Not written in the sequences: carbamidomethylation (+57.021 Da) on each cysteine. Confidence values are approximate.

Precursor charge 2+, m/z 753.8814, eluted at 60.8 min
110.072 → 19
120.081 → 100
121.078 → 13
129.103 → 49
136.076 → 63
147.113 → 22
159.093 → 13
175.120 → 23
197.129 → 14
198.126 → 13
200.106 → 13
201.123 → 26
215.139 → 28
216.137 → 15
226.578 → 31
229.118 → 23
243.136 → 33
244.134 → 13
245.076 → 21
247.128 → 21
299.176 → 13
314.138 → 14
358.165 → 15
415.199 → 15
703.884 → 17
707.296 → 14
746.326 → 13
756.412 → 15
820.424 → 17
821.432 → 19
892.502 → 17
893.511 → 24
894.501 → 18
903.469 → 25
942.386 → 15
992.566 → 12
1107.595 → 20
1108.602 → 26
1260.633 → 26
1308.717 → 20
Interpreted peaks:
120.081: imm(F)
198.126: b2-H2O
216.137: b2
229.118: y2-H2O
247.128: y2
358.165: y3-H2O
756.412: b7
903.469: b8
1260.633: b11
Match: SKAPCIVFIDEID (0.65)
Neutral mass: 1505.748 Da

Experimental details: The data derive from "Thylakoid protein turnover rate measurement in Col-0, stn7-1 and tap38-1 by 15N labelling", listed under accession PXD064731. In terms of species, the sample is from Arabidopsis thaliana. Sample details: strain: Col-0; genotype: wild type; treatment: 15N metabolic labelling. Cleavage enzyme: trypsin. Data were collected with HCD fragmentation on Orbitrap Exploris 240.